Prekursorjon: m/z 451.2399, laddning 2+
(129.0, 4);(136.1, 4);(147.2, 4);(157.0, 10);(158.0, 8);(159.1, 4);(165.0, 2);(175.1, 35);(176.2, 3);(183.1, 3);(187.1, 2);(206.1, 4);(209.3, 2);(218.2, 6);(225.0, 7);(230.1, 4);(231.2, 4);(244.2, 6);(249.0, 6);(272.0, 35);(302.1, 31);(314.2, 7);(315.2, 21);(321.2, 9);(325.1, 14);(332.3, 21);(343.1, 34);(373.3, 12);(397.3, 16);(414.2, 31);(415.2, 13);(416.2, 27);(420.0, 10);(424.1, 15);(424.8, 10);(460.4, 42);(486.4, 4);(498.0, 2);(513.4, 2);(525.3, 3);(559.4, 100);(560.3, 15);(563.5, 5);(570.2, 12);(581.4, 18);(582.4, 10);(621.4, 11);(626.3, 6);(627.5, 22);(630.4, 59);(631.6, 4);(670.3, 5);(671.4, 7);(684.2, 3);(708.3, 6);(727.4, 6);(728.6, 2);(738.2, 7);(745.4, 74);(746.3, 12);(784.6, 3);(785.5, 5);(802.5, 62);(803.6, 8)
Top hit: VGDAVQNAK (confidence 99%)
Theoretical neutral mass: 900.4665 Da; Precursor mass error: -1.4 ppm; Share of listed intensity explained: 61%; Source protein: Large ribosomal subunit protein uL5 (rplE, P12877); Residues: 40-48; Species: Bacillus subtilis; Termini: one end was not made by the enzyme; Order not fixed by the main ion series: none
Fragment assignments:
(129.0, 4) ?;(136.1, 4) ?;(147.2, 4) y1;(157.0, 10) b2;(158.0, 8) ?;(159.1, 4) ?;(165.0, 2) ?;(175.1, 35) ?;(176.2, 3) ?;(183.1, 3) ?;(187.1, 2) ?;(206.1, 4) ?;(209.3, 2) ?;(218.2, 6) y2;(225.0, 7) ?;(230.1, 4) ?;(231.2, 4) ?;(244.2, 6) a3;(249.0, 6) ?;(272.0, 35) b3;(302.1, 31) ?;(314.2, 7) y3-H2O;(315.2, 21) y3-NH3 or a4;(321.2, 9) ?;(325.1, 14) b4-H2O;(332.3, 21) y3;(343.1, 34) b4;(373.3, 12) y7++;(397.3, 16) ?;(414.2, 31) ?;(415.2, 13) ?;(416.2, 27) ?;(420.0, 10) ?;(424.1, 15) b5-H2O;(424.8, 10) ?;(460.4, 42) y4;(486.4, 4) ?;(498.0, 2) ?;(513.4, 2) ?;(525.3, 3) ?;(559.4, 100) y5;(560.3, 15) y5 iso1;(563.5, 5) ?;(570.2, 12) b6;(581.4, 18) ?;(582.4, 10) ?;(621.4, 11) ?;(626.3, 6) ?;(627.5, 22) ?;(630.4, 59) y6;(631.6, 4) ?;(670.3, 5) ?;(671.4, 7) ?;(684.2, 3) b7;(708.3, 6) ?;(727.4, 6) ?;(728.6, 2) ?;(738.2, 7) ?;(745.4, 74) y7;(746.3, 12) y7 iso1;(784.6, 3) ?;(785.5, 5) ?;(802.5, 62) y8;(803.6, 8) y8 iso1

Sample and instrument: The sample was taken from Bacillus subtilis subsp. subtilis str. 168. FLAG-tagged protein pulled down with anti-FLAG M2 beads from LB-grown cells, SDS-PAGE, in-gel trypsin digestion, C18 cleanup; Easy-nLC 1200, 50 cm C18 column, 60 min gradient, Q Exactive Plus, HCD, label-free. Recorded for this sample: strain: 168; material: cells; medium: LB; extract: anti-FLAG affinity pull-down, in-gel tryptic digest. The proteins were cleaved with trypsin. Acquisition instrument: Q Exactive Plus. Expect fragment mass errors of up to 0.5 m/z.